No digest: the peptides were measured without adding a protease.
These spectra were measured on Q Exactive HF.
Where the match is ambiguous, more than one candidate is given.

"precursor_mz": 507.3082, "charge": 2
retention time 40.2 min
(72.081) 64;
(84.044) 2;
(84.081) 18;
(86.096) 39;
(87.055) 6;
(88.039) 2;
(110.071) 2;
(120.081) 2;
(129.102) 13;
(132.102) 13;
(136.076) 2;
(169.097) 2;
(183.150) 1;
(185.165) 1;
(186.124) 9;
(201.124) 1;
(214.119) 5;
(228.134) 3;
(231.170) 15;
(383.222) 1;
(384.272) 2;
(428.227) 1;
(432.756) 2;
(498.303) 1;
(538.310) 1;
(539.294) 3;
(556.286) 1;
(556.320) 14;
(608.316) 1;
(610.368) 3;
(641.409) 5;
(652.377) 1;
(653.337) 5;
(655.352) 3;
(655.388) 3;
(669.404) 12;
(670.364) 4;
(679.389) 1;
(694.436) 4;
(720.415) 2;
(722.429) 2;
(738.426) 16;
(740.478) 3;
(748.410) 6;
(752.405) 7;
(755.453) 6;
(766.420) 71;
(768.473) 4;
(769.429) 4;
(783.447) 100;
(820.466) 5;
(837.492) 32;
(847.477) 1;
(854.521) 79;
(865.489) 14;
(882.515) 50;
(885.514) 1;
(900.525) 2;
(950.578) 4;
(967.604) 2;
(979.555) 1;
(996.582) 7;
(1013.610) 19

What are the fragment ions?
| m/z | ion |
|---|---|
| 132.102 | y1 |
| 231.170 | y2 |
| 885.514 | y8 |
| 384.272 | b3 |
| 556.320 | b5 |
| 669.404 | b6 |
| 783.447 | b7 |
| 882.515 | b8 |
| 538.310 | b5-H2O |
| 539.294 | b5-NH3 |
| 652.377 | b6-NH3 |
| 766.420 | b7-NH3 |
| 383.222 | b7-H2O++ |
| 865.489 | b8-NH3 |
| 432.756 | b8-H2O++ |
| 641.409 | a6 |
| 755.453 | a7 |
| 854.521 | a8 |
| 498.303 | p-H2O++ |
| 1013.610 | p |
| 186.124 | internal-NV-CO |
| 214.119 | internal-NV |
| 228.134 | internal-IN |
| 428.227 | internal-VRGD |
| 72.081 | immonium V |
| 84.081 | immonium K-NH3 |
| 86.096 | immonium L/I |
| 87.055 | immonium N |
| 88.039 | immonium D |

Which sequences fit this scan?
KVRGDINVL
Confidence in the match: 0.99

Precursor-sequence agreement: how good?
The mass error is -1.1 ppm, as the calculated m/z is 507.3087.